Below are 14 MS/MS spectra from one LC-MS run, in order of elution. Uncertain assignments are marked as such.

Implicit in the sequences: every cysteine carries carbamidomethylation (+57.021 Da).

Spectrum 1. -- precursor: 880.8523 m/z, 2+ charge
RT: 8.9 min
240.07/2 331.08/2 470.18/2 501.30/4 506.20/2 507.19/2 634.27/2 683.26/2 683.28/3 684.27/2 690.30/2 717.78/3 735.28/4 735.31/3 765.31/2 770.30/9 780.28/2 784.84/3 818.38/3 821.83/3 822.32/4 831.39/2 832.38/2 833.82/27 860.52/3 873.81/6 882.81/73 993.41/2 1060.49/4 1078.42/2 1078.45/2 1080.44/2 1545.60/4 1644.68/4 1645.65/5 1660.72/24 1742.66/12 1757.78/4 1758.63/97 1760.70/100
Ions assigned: 735.28: b(7); 770.30: y(8); 1078.42: b(10); 1545.60: y(15)
Likeliest peptide: SQSSDTEQQSPTS(ph)GGGK - about even, 55%; or SQSSDTEQQSPT(ph)SGGGK - less likely, 30%

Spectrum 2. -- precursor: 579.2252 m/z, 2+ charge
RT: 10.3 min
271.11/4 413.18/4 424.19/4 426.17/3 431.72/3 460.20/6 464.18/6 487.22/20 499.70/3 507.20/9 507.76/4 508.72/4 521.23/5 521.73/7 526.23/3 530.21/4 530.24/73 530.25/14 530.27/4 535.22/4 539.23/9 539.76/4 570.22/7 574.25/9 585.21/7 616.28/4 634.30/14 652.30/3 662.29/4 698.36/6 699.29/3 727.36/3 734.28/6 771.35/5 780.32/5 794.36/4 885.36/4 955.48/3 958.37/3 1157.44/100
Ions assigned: 426.17: b(5); 487.22: y(5)-98; 507.20: y(9)(2+); 530.24: precursor-98(2+); 570.22: precursor-18(2+); 585.21: y(5); 634.30: y(6)-98; 699.29: b(8)-98; 771.35: y(7)-98; 885.36: b(10)-98; 1157.44: precursor
Likeliest peptide: SGSGHFGS(ph)GER - almost certain, 99%
Theoretical neutral mass: 1156.4299 Da | Explained intensity: 64% | Residues whose order the peaks leave open: S1-G2, S3-H5, G7-R11

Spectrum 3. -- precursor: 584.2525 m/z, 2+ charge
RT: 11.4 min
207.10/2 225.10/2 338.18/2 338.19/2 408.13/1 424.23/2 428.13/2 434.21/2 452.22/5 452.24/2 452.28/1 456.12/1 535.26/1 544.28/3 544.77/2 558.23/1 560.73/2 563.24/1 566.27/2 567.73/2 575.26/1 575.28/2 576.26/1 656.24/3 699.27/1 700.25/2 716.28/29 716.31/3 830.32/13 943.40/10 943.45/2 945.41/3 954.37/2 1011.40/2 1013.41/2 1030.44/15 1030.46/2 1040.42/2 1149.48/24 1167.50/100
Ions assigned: 225.10: b(2); 338.18: b(3); 424.23: a(4); 434.21: b(4)-18; 452.22: b(4); 535.26: precursor-98(2+); 716.28: y(5); 830.32: y(6); 943.40: y(7); 1013.41: y(8)-17; 1030.44: y(8); 1167.50: precursor
Likeliest peptide: HSINPY(ph)SNR - almost certain, 99%
Theoretical neutral mass: 1166.4870 Da | Explained intensity: 71% | Residues whose order the peaks leave open: P5-R9

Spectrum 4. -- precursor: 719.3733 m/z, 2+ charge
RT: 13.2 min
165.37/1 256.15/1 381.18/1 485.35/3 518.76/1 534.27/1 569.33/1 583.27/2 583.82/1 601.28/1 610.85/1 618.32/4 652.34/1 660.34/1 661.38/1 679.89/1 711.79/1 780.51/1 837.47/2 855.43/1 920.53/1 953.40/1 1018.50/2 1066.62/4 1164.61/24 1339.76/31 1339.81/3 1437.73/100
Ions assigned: 485.35: y(4); 534.27: y(9)(2+); 569.33: y(11)-98(2+); 583.27: b(6)-18; 601.28: b(6); 618.32: y(11)(2+); 652.34: y(5); 660.34: y(12)-17(2+); 837.47: y(7); 855.43: b(9)-98; 953.40: b(9); 1066.62: y(10)-98; 1164.61: y(10); 1437.73: precursor
Likeliest peptide: TTAPTEGKS(ph)PLKK - almost certain, 99%
Theoretical neutral mass: 1436.7276 Da | Explained intensity: 75% | Residues whose order the peaks leave open: T5-E6, G7-K8, P10-K13

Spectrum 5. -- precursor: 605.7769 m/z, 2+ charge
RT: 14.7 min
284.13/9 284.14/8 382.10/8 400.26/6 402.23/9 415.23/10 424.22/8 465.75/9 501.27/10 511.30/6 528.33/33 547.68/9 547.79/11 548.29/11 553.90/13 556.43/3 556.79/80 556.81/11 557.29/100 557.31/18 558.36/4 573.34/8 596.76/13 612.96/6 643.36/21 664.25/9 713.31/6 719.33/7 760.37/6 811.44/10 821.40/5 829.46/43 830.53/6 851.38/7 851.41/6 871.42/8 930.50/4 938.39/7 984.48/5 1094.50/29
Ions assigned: 284.13: b(3)-98; 382.10: b(3); 400.26: y(3); 415.23: y(7)(2+); 465.75: y(8)(2+); 501.27: y(9)(2+); 511.30: y(4)-17; 528.33: y(4); 556.79: precursor-98(2+); 557.29: precursor-98(2+) iso1; 643.36: y(5); 713.31: b(7)-98; 811.44: y(7)-18; 829.46: y(7); 930.50: y(8)
Likeliest peptide: (ac)-S(ph)ATSVDQRPK - almost certain, 98%
Theoretical neutral mass: 1209.5391 Da | Explained intensity: 61% | Residues whose order the peaks leave open: S4-V5, R8-K10

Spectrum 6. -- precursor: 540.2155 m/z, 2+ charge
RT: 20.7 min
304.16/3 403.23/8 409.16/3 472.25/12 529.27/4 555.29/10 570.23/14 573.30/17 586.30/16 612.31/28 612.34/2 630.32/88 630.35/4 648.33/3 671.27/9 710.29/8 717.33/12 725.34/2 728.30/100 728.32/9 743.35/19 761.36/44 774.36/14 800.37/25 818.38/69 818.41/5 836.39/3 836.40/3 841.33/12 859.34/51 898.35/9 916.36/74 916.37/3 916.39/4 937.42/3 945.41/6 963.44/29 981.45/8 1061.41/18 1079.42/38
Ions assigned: 304.16: y(2); 403.23: y(3); 409.16: b(4); 472.25: y(4)-98; 570.23: y(4); 573.30: y(5)-98; 630.32: y(6)-98; 671.27: y(5); 710.29: y(6)-18; 728.30: y(6); 761.36: y(7)-98; 818.38: y(8)-98; 841.33: y(7)-18; 859.34: y(7); 898.35: y(8)-18; 916.36: y(8); 1079.42: precursor
Likeliest peptide: YGMGTS(ph)VER - almost certain, 99%
Theoretical neutral mass: 1078.4155 Da | Explained intensity: 71% | Residues whose order the peaks leave open: E8-R9

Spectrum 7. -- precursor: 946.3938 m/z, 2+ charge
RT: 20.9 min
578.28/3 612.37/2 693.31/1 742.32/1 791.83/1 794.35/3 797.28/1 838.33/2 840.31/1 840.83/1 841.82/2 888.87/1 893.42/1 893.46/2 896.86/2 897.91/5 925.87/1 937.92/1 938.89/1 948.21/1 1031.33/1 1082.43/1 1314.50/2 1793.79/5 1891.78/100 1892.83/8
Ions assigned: 578.28: y(4); 693.31: y(5); 794.35: y(6); 840.31: y(12)(2+); 893.42: y(7); 896.86: y(13)(2+); 1314.50: b(10); 1891.78: precursor
Likeliest peptide: VLAQY(ph)Y(ph)TVTDEHHR - more likely than not, 70%; or VLAQY(ph)YT(ph)VTDEHHR - less likely, 10%; or VLAQYY(ph)T(ph)VTDEHHR - less likely, 5%

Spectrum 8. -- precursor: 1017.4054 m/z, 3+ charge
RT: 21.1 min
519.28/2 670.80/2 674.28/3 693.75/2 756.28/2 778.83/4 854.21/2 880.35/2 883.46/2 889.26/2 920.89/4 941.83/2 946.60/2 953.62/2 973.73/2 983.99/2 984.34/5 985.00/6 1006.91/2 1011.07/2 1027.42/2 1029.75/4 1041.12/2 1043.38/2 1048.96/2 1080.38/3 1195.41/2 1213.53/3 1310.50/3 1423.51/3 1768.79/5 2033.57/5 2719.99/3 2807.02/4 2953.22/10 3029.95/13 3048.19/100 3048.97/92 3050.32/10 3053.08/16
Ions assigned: 670.80: b(14)(2+); 778.83: b(16)(2+); 1080.38: y(9); 1195.41: y(10); 1423.51: y(12); 2807.02: b(27)
Likeliest peptide: ASHPTAESSSEQGASEADIDSDSGYCS(ph)PK - less likely, 25%; or ASHPTAESSSEQGASEADIDSDSGY(ph)CSPK - less likely, 25%; or ASHPTAESSSEQGASEADIDSDS(ph)GYCSPK - less likely, 5%

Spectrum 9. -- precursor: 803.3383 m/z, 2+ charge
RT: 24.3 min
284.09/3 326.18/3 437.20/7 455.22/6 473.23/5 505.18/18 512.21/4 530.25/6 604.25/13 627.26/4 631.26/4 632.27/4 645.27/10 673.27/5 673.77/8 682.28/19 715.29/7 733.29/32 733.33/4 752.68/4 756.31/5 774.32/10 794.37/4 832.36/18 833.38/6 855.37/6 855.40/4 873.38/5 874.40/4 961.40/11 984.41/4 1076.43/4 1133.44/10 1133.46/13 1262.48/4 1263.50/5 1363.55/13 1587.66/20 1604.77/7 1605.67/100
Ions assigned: 326.18: b(3)-18; 455.22: b(4)-18; 473.23: b(4); 505.18: y(3); 530.25: b(5); 604.25: y(4); 627.26: b(6)-18; 645.27: b(6); 673.27: y(11)-18(2+); 673.77: y(11)-17(2+); 682.28: y(11)(2+); 715.29: y(5)-18; 733.29: y(5); 756.31: b(7)-18; 774.32: b(7); 832.36: y(6); 855.37: b(8)-18; 873.38: b(8); 961.40: y(7); 984.41: b(9)-18; 1076.43: y(8); 1133.46: y(9); 1262.48: y(10); 1363.55: y(11); 1605.67: precursor
Likeliest peptide: EITEGDEVEVY(ph)SR - almost certain, 99%
Theoretical neutral mass: 1604.6607 Da | Explained intensity: 79% | Residues whose order the peaks leave open: E1-I2, Y11-R13

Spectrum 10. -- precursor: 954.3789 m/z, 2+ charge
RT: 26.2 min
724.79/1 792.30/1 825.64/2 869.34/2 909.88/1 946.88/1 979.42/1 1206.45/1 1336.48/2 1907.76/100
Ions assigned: 724.79: y(11)(2+); 869.34: y(13)(2+); 979.42: b(8); 1206.45: y(9); 1907.76: precursor
Likeliest peptide: GICELENYHY(ph)GEESK - more likely than not, 65%; or GICELENYHYGEES(ph)K - less likely, 15%; or GICELENY(ph)HYGEESK - less likely, 5%

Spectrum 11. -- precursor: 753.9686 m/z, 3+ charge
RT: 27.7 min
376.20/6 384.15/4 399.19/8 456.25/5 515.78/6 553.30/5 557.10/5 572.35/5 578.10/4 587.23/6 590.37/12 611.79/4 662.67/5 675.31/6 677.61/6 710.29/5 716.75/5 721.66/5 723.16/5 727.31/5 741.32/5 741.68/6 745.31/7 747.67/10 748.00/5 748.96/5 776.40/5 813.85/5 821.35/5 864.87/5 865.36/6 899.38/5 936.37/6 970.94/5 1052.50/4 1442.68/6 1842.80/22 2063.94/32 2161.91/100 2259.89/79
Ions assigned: 515.78: y(9)-98(2+); 590.37: y(5); 677.61: y(16)(3+); 2259.89: precursor
Likeliest peptide: NDREY(ph)DSGDT(ph)DEIIAMKK - about even, 40%; or NDREYDS(ph)GDT(ph)DEIIAMKK - less likely, 10%; or NDREY(ph)DS(ph)GDTDEIIAMKK - less likely, 10%

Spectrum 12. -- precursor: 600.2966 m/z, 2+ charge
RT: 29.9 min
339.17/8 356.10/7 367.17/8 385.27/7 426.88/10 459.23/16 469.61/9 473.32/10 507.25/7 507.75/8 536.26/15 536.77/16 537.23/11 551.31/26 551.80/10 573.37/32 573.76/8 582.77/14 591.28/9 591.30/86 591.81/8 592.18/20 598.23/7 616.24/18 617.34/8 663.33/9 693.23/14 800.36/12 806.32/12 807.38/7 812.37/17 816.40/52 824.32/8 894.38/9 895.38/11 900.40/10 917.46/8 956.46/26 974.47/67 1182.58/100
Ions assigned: 367.17: b(4)-17; 459.23: y(7)(2+); 536.26: y(9)(2+); 551.31: precursor-98(2+); 573.37: y(5); 591.30: precursor-18(2+); 816.40: y(6); 824.32: b(7)-17; 894.38: b(8)-18; 917.46: y(7); 956.46: y(8)-18; 974.47: y(8)
Likeliest peptide: QPGTY(ph)TLALR - almost certain, 99%
Theoretical neutral mass: 1198.5747 Da | Explained intensity: 48% | Residues whose order the peaks leave open: T6-R10

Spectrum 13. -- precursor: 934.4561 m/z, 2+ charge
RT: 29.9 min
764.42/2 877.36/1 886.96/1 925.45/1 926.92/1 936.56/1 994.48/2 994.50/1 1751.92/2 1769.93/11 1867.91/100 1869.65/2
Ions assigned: 925.45: precursor-18(2+); 1867.91: precursor
Likeliest peptide: LENVSQLSLDKS(ph)PTEK - about even, 40%; or LENVSQLS(ph)LDKSPTEK - less likely, 5%; or LENVSQLSLDKSPT(ph)EK - less likely, 5%

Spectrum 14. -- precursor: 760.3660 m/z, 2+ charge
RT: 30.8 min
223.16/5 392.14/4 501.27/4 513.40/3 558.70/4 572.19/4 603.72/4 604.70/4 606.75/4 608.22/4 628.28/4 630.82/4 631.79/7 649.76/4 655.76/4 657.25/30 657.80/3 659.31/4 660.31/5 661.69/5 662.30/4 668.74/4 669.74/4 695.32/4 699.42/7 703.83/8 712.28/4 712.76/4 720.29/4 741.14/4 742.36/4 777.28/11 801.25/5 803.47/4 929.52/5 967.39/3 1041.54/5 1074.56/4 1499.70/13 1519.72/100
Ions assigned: 660.31: y(10)(2+); 699.42: y(6); 703.83: y(11)(2+); 929.52: y(8); 1519.72: precursor
Likeliest peptide: LSFY(ph)ETGEIPRK - more likely than not, 70%; or LSFYET(ph)GEIPRK - less likely, 20%

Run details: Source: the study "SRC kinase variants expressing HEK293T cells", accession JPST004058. The biological material was derived from Homo sapiens. Sample conditions: strain: HEK293T; material: cell lysate; extract: TiO2 phosphopeptide enrichment. Proteins were digested with trypsin.